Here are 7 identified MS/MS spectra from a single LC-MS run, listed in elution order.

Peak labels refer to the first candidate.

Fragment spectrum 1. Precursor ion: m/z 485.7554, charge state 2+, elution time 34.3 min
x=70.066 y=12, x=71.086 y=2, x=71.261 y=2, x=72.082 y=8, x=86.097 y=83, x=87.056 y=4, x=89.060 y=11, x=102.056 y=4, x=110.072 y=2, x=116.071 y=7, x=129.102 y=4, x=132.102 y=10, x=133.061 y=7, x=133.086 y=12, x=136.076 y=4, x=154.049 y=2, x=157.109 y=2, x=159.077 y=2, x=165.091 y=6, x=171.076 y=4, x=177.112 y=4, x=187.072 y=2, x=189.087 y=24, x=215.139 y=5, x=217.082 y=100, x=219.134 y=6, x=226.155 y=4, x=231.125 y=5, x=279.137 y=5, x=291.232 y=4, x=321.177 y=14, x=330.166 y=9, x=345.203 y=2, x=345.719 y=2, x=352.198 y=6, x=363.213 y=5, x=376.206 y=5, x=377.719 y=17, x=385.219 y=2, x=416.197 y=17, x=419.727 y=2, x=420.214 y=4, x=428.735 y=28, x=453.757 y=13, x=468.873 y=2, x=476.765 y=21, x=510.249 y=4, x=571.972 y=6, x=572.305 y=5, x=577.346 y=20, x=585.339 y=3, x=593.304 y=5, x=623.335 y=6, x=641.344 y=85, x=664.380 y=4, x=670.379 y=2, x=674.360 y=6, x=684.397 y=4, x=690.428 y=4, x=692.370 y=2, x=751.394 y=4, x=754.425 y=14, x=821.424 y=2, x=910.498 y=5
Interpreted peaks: 132.10 (y1) | 279.14 (y2) | 416.20 (y3) | 641.34 (y5) | 321.18 (y5++) | 754.43 (y6) | 377.72 (y6++) | 217.08 (b2) | 330.17 (b3) | 692.37 (b6) | 420.21 (b7++) | 215.14 (y2-CH4SO) | 352.20 (y3-CH4SO) | 577.35 (y5-CH4SO) | 690.43 (y6-CH4SO) | 345.72 (y6-CH4SO++) | 674.36 (b6-H2O) | 189.09 (a2) | 664.38 (a6) | 453.76 (precursor-CH4SO++) | 226.16 (internal PK) | 363.21 (internal PKH) | 510.25 (internal PKHM[+15.9949]) | 70.07 (Imm-P) | 86.10 (Imm-L/I) | 102.06 (Imm-E) | 110.07 (Imm-H)
First choice: SEIPKHM[+15.9949]L
Assignment confidence: 99%
Alternative assignments: none in contention
Monoisotopic mass: 969.4954 Da
Precursor neutral mass: 969.496 Da

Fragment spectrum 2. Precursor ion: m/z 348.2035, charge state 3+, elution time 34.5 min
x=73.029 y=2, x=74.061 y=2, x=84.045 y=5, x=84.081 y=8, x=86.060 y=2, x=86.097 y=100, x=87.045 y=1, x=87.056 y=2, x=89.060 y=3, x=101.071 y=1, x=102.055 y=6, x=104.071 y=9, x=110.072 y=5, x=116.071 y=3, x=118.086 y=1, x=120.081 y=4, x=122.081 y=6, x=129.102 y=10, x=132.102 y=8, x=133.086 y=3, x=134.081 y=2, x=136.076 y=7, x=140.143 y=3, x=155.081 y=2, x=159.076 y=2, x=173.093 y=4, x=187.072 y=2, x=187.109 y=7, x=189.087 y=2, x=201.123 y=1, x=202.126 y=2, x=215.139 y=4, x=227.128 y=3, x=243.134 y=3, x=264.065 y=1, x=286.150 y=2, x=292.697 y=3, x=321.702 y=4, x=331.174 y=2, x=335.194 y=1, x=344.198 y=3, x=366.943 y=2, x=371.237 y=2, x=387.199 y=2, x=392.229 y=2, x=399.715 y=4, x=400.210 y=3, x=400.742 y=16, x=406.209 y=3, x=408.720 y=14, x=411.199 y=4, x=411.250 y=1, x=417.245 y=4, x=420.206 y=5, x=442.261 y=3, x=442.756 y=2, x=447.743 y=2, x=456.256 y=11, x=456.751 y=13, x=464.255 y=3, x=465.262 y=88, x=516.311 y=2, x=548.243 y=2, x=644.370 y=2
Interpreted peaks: 132.10 (y1) | 417.25 (y3) | 516.31 (y4) | 644.37 (y5) | 400.74 (y6++) | 465.26 (y7++) | 243.13 (b2) | 456.26 (b7++) | 392.23 (y6-NH3++) | 456.75 (y7-NH3++) | 447.74 (b7-NH3++) | 215.14 (a2) | 371.24 (a3) | 286.15 (internal ER) | 84.05 (Imm-E-H2O) | 86.10 (Imm-L/I) | 101.07 (Imm-Q) | 102.06 (Imm-E)
First choice: IERQVREL
Assignment confidence: 99%
Alternative assignments: none in contention
Monoisotopic mass: 1041.5931 Da
Precursor neutral mass: 1041.589 Da

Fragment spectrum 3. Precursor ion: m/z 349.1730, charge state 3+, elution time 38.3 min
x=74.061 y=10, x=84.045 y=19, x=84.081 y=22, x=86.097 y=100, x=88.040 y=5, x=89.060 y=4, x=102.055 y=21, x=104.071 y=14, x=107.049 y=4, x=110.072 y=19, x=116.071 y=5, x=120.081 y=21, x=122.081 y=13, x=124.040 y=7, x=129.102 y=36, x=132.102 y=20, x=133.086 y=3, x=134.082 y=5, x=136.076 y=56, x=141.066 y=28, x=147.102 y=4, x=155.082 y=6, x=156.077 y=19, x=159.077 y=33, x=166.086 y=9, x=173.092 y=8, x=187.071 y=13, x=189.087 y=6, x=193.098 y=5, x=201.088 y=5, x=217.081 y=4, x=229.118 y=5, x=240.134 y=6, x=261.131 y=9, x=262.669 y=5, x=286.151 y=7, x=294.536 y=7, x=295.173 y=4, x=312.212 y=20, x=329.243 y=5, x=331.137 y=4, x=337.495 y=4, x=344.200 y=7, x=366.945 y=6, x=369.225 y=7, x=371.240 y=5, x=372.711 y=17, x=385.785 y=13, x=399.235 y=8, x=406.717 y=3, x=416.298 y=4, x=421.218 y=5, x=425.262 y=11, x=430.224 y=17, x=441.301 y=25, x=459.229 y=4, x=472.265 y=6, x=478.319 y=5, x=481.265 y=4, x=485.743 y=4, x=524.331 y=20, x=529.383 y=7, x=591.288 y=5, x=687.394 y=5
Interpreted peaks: 156.08 (y1) | 425.26 (y3) | 524.33 (y4) | 262.67 (y4++) | 687.39 (y5) | 344.20 (y5++) | 372.71 (y6++) | 430.22 (y7++) | 187.07 (b2) | 421.22 (y7-H2O++) | 485.74 (y8-H2O++) | 159.08 (a2) | 84.05 (Imm-E-H2O) | 86.10 (Imm-L/I) | 88.04 (Imm-D) | 102.06 (Imm-E) | 110.07 (Imm-H) | 136.08 (Imm-Y)
First choice: GEDGYVRIH
Assignment confidence: 99%
Alternative assignments: none in contention
Monoisotopic mass: 1044.4989 Da
Precursor neutral mass: 1044.497 Da

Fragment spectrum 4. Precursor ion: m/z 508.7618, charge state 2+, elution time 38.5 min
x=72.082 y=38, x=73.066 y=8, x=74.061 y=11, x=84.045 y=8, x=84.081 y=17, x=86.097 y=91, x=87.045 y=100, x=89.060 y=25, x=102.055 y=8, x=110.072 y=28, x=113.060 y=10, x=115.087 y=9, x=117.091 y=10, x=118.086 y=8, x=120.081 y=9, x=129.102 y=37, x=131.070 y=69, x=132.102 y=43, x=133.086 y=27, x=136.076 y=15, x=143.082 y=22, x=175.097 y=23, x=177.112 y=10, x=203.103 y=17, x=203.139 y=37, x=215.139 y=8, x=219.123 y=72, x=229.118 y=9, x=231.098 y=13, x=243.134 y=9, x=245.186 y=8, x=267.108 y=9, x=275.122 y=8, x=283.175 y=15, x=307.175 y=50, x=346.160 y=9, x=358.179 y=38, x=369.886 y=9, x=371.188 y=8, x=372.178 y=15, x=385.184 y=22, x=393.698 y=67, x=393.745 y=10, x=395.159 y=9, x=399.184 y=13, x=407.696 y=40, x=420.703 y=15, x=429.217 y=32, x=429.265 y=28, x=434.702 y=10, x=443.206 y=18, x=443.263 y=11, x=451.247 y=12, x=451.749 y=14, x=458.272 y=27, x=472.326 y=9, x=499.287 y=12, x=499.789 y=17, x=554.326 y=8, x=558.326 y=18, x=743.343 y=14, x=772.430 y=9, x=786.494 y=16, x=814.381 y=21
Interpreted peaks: 132.10 (y1) | 203.14 (y2) | 267.11 (b2) | 743.34 (b6) | 372.18 (b6++) | 814.38 (b7) | 407.70 (b7++) | 399.18 (b7-NH3++) | 434.70 (b8-NH3++) | 84.05 (Imm-E-H2O) | 84.08 (Imm-K-NH3) | 86.10 (Imm-L/I) | 102.06 (Imm-E) | 110.07 (Imm-H) | 136.08 (Imm-Y)
First choice: HEKNYAAAL
Assignment confidence: 90%
Alternative assignments: none in contention
Monoisotopic mass: 1015.5087 Da
Precursor neutral mass: 1015.509 Da

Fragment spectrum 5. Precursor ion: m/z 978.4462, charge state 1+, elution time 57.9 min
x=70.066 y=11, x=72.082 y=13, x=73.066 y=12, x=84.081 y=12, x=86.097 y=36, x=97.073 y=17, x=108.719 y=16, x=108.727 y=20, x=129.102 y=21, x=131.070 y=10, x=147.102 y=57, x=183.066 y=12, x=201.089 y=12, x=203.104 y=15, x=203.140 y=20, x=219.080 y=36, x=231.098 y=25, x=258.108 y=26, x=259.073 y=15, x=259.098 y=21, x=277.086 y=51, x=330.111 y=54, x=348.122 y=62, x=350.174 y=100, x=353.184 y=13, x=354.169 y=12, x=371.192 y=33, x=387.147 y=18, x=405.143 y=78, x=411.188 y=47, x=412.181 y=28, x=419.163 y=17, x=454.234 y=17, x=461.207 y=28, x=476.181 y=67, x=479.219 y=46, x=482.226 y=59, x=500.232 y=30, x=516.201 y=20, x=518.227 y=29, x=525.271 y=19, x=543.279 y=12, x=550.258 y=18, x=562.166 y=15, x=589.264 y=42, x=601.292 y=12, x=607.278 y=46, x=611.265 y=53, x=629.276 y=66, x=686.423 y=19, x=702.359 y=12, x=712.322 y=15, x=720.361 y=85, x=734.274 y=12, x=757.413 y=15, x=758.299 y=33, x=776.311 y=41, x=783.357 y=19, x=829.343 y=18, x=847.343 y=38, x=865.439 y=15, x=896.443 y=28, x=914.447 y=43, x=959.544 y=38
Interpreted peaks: 203.14 (y2) | 350.17 (y3) | 479.22 (y4) | 550.26 (y5) | 607.28 (y6) | 720.36 (y7) | 500.23 (b5) | 629.28 (b6) | 776.31 (b7) | 847.34 (b8) | 461.21 (y4-H2O) | 543.28 (y6-CH4SO) | 589.26 (y6-H2O) | 702.36 (y7-H2O) | 411.19 (b4-H2O) | 482.23 (b5-H2O) | 611.27 (b6-H2O) | 758.30 (b7-H2O) | 783.36 (b8-CH4SO) | 829.34 (b8-H2O) | 231.10 (a2) | 914.45 (precursor-CH4SO) | 201.09 (internal AE) | 219.08 (internal M[+15.9949]A) | 258.11 (internal GAE) | 259.07 (internal EM[+15.9949]-H2O) | 277.09 (internal EM[+15.9949]) | 330.11 (internal AEM[+15.9949]-H2O) | 348.12 (internal AEM[+15.9949]) | 371.19 (internal EIGA) | 405.14 (internal GAEM[+15.9949]) | 419.16 (internal AEM[+15.9949]A) | 86.10 (Imm-L/I)
First choice: EEIGAEM[+15.9949]AL
Assignment confidence: 99%
Alternative assignments: none in contention
Monoisotopic mass: 977.4376 Da
Precursor neutral mass: 977.439 Da

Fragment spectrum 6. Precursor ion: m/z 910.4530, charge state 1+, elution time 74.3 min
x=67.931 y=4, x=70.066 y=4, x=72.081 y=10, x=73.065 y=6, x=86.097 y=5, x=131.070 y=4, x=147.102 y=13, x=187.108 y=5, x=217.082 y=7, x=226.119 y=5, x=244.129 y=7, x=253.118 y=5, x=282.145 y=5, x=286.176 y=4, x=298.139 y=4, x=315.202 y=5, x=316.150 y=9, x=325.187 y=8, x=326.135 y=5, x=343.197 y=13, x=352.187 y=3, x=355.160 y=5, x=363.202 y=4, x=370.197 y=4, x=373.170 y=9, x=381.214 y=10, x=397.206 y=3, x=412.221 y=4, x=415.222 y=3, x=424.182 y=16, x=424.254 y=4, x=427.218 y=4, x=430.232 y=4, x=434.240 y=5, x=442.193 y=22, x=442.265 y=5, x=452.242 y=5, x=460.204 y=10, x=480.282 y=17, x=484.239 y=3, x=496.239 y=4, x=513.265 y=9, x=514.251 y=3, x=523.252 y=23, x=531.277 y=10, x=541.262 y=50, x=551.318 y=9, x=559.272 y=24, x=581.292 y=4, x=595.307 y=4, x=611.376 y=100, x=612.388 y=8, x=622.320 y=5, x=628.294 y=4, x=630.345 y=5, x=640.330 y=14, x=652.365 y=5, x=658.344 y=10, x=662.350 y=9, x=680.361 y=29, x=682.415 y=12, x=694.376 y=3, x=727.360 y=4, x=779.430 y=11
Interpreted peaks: 253.12 (y2) | 352.19 (y3) | 595.31 (y6) | 694.38 (y7) | 217.08 (b2) | 316.15 (b3) | 373.17 (b4) | 460.20 (b5) | 559.27 (b6) | 658.34 (b7) | 355.16 (b4-H2O) | 442.19 (b5-H2O) | 541.26 (b6-H2O) | 640.33 (b7-H2O) | 727.36 (b8-H2O) | 531.28 (a6) | 630.35 (a7) | 226.12 (internal VGS-H2O) | 244.13 (internal VGS) | 286.18 (internal SVV) | 343.20 (internal VGSV) | 72.08 (Imm-V)
First choice: SEVGSVVSF
Assignment confidence: 99%
Alternative assignments: none in contention
Monoisotopic mass: 909.4444 Da
Precursor neutral mass: 909.446 Da
Probably co-isolated: VEAPPSVVL, charge 1, m/z 910.52; its peaks: 397.21 (b4) | 581.29 (b6) | 611.38 (y6) | 680.36 (b7) | 682.42 (y7) | 779.43 (b8)

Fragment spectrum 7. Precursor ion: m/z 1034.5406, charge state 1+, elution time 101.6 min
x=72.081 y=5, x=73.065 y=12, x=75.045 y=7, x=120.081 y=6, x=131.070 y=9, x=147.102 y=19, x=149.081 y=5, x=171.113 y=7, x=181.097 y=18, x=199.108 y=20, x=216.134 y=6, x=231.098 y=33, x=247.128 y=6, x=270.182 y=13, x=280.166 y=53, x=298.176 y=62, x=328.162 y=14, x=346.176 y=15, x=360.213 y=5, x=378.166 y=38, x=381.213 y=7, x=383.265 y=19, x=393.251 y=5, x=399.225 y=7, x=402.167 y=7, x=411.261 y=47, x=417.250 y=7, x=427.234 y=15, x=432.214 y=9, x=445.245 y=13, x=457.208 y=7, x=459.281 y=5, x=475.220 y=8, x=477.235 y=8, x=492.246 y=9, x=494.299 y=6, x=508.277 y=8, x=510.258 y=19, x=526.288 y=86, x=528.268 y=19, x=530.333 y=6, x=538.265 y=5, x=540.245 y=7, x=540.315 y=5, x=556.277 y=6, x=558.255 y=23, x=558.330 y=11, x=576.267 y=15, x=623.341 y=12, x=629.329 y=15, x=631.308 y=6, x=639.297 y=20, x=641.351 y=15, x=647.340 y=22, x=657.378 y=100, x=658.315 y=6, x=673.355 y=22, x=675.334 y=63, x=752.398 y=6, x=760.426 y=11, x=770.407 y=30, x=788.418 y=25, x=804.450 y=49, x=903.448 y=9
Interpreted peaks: 247.13 (y2) | 360.21 (y3) | 459.28 (y4) | 657.38 (y6) | 804.45 (y7) | 231.10 (b2) | 378.17 (b3) | 475.22 (b4) | 576.27 (b5) | 675.33 (b6) | 788.42 (b7) | 903.45 (b8) | 457.21 (b4-H2O) | 558.26 (b5-H2O) | 770.41 (b7-H2O) | 647.34 (a6) | 760.43 (a7) | 280.17 (internal PTV-H2O) | 298.18 (internal PTV) | 346.18 (internal FPT) | 411.26 (internal PTVL) | 445.25 (internal FPTV) | 526.29 (internal PTVLD) | 72.08 (Imm-V) | 120.08 (Imm-F)
First choice: TEFPTVLDI
Assignment confidence: 99%
Alternative assignments: none in contention
Monoisotopic mass: 1033.5332 Da
Precursor neutral mass: 1033.533 Da

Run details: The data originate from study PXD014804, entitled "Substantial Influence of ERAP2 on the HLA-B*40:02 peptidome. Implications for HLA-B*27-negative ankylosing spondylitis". The biological material was derived from Homo sapiens. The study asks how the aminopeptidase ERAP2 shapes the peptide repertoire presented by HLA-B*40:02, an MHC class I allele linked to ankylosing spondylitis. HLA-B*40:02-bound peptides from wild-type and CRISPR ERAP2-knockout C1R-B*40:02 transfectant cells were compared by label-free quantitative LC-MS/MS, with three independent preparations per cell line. HLA class I peptides immunopurified from 1x10^9 cells with W6/32 antibody, eluted with 1% TFA, 5 kDa filtered; Reprosil C18-Aqua capillary column, 180 min 7-40% acetonitrile gradient, Q Exactive Plus data-dependent MS/MS. Experimental condition: strain: HMy2.C1R transfected with HLA-B*40:02; material: B lymphoblastoid cells; extract: HLA class I-bound peptides (W6/32 immunoaffinity, acid elution). Data were acquired on peptides that had not been treated with a protease. Fragmentation by HCD.